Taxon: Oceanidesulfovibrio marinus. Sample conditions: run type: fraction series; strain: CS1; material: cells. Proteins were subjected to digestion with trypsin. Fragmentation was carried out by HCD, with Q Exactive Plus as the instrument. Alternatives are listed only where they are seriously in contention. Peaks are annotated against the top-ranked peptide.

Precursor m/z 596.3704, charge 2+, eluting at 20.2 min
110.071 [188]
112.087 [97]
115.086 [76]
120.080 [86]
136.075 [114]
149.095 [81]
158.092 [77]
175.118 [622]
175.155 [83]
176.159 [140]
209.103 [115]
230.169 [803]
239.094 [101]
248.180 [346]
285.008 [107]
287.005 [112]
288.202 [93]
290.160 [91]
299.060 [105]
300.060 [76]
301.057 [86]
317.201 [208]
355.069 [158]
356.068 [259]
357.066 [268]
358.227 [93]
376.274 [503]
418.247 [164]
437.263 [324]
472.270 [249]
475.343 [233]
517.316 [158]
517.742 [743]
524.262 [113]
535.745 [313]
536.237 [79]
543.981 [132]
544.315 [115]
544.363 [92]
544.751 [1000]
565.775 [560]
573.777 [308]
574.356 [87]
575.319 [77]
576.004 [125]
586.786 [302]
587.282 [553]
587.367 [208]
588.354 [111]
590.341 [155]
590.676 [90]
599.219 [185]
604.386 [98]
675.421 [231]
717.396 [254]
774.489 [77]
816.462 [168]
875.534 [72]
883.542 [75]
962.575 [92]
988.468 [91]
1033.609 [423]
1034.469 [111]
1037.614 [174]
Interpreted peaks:
y1	376.27
y2	475.34
y3	604.39
y4	675.42
y5	774.49
y6	875.53
b1	317.20
b2	418.25
b3	517.32
b4	588.35
b5	717.40
b6	816.46
p-18(2+)	587.37
tag ion	230.17
Top hit: [TMT6plex]-STVAEVK[TMT6plex]
Confidence: 99%
PTMs: a TMT 6/10/11-plex tag on the N-terminus and a TMT 6/10/11-plex tag on K7
Theoretical neutral mass: 1190.7276 Da
Error: -1.2 ppm
Share of listed intensity explained: 24%
Backbone bonds with an ion: 6 of 6
Peptide ends: one end was not made by the enzyme
Order not fixed by the main ion series: none